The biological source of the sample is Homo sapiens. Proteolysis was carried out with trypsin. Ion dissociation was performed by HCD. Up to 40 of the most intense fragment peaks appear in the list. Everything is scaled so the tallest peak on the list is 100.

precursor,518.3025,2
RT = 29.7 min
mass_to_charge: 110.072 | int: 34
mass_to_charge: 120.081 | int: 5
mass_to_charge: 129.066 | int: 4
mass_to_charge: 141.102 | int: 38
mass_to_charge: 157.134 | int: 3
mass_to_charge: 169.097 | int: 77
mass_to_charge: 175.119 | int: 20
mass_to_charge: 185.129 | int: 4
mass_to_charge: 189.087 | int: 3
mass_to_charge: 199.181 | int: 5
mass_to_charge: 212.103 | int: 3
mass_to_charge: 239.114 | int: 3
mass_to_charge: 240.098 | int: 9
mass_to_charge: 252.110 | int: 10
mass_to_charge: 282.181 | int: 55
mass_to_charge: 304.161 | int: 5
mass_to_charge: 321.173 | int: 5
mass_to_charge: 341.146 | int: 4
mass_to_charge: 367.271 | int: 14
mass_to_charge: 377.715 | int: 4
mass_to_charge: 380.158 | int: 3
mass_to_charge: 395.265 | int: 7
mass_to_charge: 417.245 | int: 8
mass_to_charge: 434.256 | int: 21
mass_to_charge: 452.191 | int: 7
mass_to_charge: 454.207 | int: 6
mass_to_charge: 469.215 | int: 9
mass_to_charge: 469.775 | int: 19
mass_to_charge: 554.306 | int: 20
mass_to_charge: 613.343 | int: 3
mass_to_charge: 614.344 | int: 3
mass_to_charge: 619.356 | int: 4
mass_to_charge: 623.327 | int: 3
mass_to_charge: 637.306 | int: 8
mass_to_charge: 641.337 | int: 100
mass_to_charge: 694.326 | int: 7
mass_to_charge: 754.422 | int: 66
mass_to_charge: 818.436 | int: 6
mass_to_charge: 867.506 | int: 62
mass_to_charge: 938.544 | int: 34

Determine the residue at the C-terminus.
Arginine, R.

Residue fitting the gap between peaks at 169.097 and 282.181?
Measured gap 113.084 versus residue mass 113.084: a match to leucine or isoleucine (L/I).

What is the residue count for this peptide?
A total of 9 residues.

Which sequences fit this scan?
PALISHLER [99%]

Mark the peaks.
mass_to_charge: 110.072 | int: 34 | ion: immonium H
mass_to_charge: 120.081 | int: 5 | ion: ?
mass_to_charge: 129.066 | int: 4 | ion: ?
mass_to_charge: 141.102 | int: 38 | ion: a2
mass_to_charge: 157.134 | int: 3 | ion: AL-CO internal
mass_to_charge: 169.097 | int: 77 | ion: b2
mass_to_charge: 175.119 | int: 20 | ion: y1
mass_to_charge: 185.129 | int: 4 | ion: AL internal
mass_to_charge: 189.087 | int: 3 | ion: ?
mass_to_charge: 199.181 | int: 5 | ion: ?
mass_to_charge: 212.103 | int: 3 | ion: ?
mass_to_charge: 239.114 | int: 3 | ion: ?
mass_to_charge: 240.098 | int: 9 | ion: ?
mass_to_charge: 252.110 | int: 10 | ion: ?
mass_to_charge: 282.181 | int: 55 | ion: b3
mass_to_charge: 304.161 | int: 5 | ion: y2
mass_to_charge: 321.173 | int: 5 | ion: y5^2
mass_to_charge: 341.146 | int: 4 | ion: ?
mass_to_charge: 367.271 | int: 14 | ion: a4
mass_to_charge: 377.715 | int: 4 | ion: y6^2
mass_to_charge: 380.158 | int: 3 | ion: ?
mass_to_charge: 395.265 | int: 7 | ion: b4
mass_to_charge: 417.245 | int: 8 | ion: y3
mass_to_charge: 434.256 | int: 21 | ion: y7^2
mass_to_charge: 452.191 | int: 7 | ion: ?
mass_to_charge: 454.207 | int: 6 | ion: ?
mass_to_charge: 469.215 | int: 9 | ion: ?
mass_to_charge: 469.775 | int: 19 | ion: y8^2
mass_to_charge: 554.306 | int: 20 | ion: y4
mass_to_charge: 613.343 | int: 3 | ion: ?
mass_to_charge: 614.344 | int: 3 | ion: ?
mass_to_charge: 619.356 | int: 4 | ion: b6
mass_to_charge: 623.327 | int: 3 | ion: y5-H2O
mass_to_charge: 637.306 | int: 8 | ion: ?
mass_to_charge: 641.337 | int: 100 | ion: y5
mass_to_charge: 694.326 | int: 7 | ion: ?
mass_to_charge: 754.422 | int: 66 | ion: y6
mass_to_charge: 818.436 | int: 6 | ion: ?
mass_to_charge: 867.506 | int: 62 | ion: y7
mass_to_charge: 938.544 | int: 34 | ion: y8

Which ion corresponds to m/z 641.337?
The signal at m/z 641.337 corresponds to y5, namely the last 5 residues (SHLER), charge 1+.

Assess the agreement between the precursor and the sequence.
The deviation from the calculated m/z of 518.3009 is +3.1 ppm.

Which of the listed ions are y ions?
y1, y2, y3, y4, y5, y6, y7 and y8.